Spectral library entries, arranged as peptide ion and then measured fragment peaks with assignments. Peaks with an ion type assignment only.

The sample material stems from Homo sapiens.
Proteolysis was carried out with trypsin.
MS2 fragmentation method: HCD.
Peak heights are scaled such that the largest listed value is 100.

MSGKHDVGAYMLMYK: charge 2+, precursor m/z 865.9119
104.054	25	Imm-M
110.072	27	Imm-H
129.103	99	y1-H2O
130.087	24	y1-NH3
136.076	39	Imm-Y
147.113	46	y1
186.125	62	GK internal
245.133	7	ML internal
253.094	8	HD internal
273.158	21	SGK internal
292.165	13	y2-H2O
310.177	100	y2
386.187	6	b4-H2O
404.199	23	b4
441.216	48	y3
523.248	51	b5-H2O
523.743	19	b10(2+)
541.255	5	b5
554.304	18	y4
589.264	29	b11(2+)
637.286	5	b12-NH3(2+)
638.276	6	b6-H2O
645.807	46	b12(2+)
656.290	32	b6
664.312	27	y11(2+)
685.344	22	y5
711.327	16	b13(2+)
728.360	14	y12(2+)
737.345	5	b7-H2O
755.357	38	b7
756.882	6	y13(2+)
800.396	14	y14(2+)
800.895	16	y14(2+)+i
848.405	16	y6
856.905	20	parent-H2O(2+)
857.400	30	parent-NH3(2+)
883.411	18	b9
976.468	46	y8
1046.475	27	b10
1075.546	28	y9
1177.509	26	b11
1190.567	71	y10
1290.610	23	b12
1291.614	25	b12+i
1327.622	69	y11
1421.640	31	b13
Match probability: 99%

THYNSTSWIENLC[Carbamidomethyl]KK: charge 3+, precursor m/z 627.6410
110.072	22	Imm-H
129.103	23	y1-H2O
130.087	7	y1-NH3
133.044	9	Imm-C(cam)
136.077	19	Imm-Y
147.114	11	y1
159.093	100	Imm-W
239.115	58	b2
274.122	7	SW internal
275.210	11	y2
278.113	10	YN internal
289.135	11	C[Carbamidomethyl]K internal
357.180	7	IEN internal
402.178	15	b3
435.244	17	y3
452.749	10	y7(2+)
516.224	9	b4
548.324	10	y4
603.258	9	b5
662.368	32	y5
704.303	9	b6
740.373	9	y12(2+)
773.331	19	b7-H2O
821.903	18	y13(2+)
904.496	38	y7
959.401	14	b8-H2O
977.415	19	b8
1090.582	13	y8
1177.604	12	y9
Match probability: 99%

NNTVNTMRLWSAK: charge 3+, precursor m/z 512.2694
129.103	100	y1-H2O
130.087	46	y1-NH3
147.113	67	y1
159.092	14	Imm-W
200.140	6	y2-H2O
201.123	15	y2-NH3
212.067	23	b2-NH3
218.150	23	y2
229.094	17	b2
305.182	19	y3
491.261	7	y4
496.773	15	y8(2+)
544.789	7	y9-H2O(2+)
545.284	11	y9-NH3(2+)
553.793	60	y9(2+)
603.327	35	y10(2+)
653.852	17	y11(2+)
1106.583	10	y9
Match probability: 90%